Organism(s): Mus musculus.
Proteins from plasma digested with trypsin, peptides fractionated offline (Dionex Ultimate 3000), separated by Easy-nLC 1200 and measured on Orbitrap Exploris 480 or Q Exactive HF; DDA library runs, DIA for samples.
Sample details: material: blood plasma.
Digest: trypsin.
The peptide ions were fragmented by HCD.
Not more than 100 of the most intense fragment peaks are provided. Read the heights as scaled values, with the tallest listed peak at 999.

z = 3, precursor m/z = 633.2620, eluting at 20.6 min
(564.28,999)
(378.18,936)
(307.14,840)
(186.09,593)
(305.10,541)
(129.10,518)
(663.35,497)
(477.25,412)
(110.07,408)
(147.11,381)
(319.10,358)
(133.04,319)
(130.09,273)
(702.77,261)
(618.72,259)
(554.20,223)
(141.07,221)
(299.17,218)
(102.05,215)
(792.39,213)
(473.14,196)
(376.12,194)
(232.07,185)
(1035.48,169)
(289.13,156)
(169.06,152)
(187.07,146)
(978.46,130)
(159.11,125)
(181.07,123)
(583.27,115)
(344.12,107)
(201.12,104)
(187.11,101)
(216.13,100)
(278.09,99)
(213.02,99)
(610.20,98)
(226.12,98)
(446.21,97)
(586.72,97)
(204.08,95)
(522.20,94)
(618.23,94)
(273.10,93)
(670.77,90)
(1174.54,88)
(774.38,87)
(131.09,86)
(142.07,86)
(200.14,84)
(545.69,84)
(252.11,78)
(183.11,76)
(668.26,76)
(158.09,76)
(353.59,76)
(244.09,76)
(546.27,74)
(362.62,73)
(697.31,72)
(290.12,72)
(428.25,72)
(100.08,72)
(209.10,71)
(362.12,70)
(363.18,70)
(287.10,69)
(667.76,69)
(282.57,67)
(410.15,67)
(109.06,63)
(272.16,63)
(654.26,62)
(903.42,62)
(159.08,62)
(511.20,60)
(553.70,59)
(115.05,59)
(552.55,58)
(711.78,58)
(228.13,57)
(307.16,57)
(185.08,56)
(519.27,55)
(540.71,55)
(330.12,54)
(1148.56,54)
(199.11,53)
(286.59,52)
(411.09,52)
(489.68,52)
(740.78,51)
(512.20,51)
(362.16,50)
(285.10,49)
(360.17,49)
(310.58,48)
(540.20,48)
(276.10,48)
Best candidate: no peptide assigned
Observed mass: 1896.764 Da